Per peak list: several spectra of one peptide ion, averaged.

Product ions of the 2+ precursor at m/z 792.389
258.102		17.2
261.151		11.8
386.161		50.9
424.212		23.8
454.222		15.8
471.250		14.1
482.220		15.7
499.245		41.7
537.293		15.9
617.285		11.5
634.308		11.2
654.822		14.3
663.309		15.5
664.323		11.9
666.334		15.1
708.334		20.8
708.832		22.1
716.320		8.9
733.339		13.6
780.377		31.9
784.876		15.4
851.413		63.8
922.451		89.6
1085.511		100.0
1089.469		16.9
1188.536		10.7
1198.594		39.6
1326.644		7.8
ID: DAAQLYAANELYNK - 99%
Modified residues: none; Monoisotopic mass: 1582.7627 Da; Intensity explained: 79%; Bonds covered: 10 of 13; Order taken from the database: D1-A3, N13-K14
Marked peaks: 261.151 [y2+] | 424.212 [y3+] | 537.293 [y4+] | 666.334 [y5+] | 780.377 [y6+] | 851.413 [y7+] | 922.451 [y8+] | 1085.511 [y9+] | 1198.594 [y10+] | 1326.644 [y11+] | 258.102 [b3+] | 386.161 [b4+] | 499.245 [b5+] | 733.339 [b7+] | 654.822 [y11-H2O++] | 482.220 [b5-NH3+] | 716.320 [b7-NH3+] | 471.250 [a5+]

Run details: Material from Zea mays was analysed. Peptide fragmentation: CID.